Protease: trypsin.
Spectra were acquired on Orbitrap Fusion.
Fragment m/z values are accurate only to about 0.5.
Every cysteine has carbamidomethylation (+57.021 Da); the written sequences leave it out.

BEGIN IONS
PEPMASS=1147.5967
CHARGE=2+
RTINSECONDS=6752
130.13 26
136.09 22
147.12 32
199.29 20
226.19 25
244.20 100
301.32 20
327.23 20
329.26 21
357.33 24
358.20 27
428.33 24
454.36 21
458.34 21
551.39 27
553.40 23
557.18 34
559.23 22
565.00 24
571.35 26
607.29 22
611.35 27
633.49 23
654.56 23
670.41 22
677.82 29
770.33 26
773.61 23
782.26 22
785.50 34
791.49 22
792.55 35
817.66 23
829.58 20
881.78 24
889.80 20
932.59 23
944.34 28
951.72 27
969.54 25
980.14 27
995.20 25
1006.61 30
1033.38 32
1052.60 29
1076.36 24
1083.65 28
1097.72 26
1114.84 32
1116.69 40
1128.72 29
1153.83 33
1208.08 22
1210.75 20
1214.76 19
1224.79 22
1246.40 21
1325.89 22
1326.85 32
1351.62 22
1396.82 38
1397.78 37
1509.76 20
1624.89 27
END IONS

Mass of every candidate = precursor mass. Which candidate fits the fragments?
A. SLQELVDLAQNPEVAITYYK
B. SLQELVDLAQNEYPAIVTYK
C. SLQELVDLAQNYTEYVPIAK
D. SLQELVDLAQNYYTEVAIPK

The peptide is SLQELVDLAQNYYTEVAIPK (D). The matched b and y ions number 13 for A, 14 for B, 14 for C and 16 for D.

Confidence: 99%
Peaks accounted for:
ion	m/z
y1-NH3	130.13
Y immonium	136.09
y1	147.12
y2-H2O	226.19
y2	244.20
a3	301.32
b3	329.26
y3	357.33
y4	428.33
b4	458.34
b5-H2O	553.40
b5	571.35
y11-H2O 2+	654.56
b6	670.41
b7	785.50
b9-H2O	951.72
b9	969.54
y9	1083.65
b10	1097.72
y12	1396.82
y12 isotope	1397.78
y13	1509.76
y14	1624.89